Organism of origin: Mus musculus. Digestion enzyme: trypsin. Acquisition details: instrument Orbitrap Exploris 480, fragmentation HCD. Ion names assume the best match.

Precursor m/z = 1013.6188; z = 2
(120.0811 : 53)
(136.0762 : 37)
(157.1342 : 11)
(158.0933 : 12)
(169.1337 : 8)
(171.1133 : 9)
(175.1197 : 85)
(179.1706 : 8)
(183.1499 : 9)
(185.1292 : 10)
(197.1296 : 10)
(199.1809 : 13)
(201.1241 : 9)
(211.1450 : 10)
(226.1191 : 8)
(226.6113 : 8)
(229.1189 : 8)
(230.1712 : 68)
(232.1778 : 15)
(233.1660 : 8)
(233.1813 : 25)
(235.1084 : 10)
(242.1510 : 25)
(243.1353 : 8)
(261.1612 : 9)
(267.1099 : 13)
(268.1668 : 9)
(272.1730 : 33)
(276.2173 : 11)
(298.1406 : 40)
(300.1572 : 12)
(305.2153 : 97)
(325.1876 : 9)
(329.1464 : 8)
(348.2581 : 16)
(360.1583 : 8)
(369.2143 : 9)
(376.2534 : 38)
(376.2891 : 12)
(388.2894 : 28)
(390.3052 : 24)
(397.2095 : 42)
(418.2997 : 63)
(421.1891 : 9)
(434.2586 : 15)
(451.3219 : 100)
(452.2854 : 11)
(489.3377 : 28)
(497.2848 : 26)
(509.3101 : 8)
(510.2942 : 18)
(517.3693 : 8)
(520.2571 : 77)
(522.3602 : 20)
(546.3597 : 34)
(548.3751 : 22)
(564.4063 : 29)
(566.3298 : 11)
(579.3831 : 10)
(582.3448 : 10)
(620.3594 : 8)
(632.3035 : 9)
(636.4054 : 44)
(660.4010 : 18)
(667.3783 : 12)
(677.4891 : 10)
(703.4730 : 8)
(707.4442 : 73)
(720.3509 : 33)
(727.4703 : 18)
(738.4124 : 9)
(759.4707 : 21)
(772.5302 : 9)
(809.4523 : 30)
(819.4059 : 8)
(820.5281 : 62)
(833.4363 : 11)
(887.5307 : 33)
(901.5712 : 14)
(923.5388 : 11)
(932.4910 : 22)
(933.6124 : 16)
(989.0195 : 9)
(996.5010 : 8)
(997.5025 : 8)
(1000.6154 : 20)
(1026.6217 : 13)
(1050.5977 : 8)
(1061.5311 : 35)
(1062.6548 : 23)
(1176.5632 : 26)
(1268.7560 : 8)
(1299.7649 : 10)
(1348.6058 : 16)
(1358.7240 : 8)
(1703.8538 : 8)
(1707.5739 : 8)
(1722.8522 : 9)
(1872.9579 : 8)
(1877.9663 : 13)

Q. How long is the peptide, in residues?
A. It has 12 residues.

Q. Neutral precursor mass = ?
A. 2025.223 Da [(m/z − 1.00728) × 2].

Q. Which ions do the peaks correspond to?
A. [(451.32, "y1"), (564.41, "y2"), (727.47, "y3"), (1026.62, "y6"), (418.30, "b1"), (546.36, "b2"), (660.40, "b3"), (759.47, "b4"), (887.53, "b5"), (1000.62, "b6"), (1299.76, "b9"), (390.31, "a1"), (136.08, "Y immonium"), (305.22, "tag ion")]

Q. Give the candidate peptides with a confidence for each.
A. [TMTpro]-LQNVQIALDYLK[TMTpro]
How sure: 99%

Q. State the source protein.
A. Dystonin (Dst, Q91ZU6), residues 93 to 104.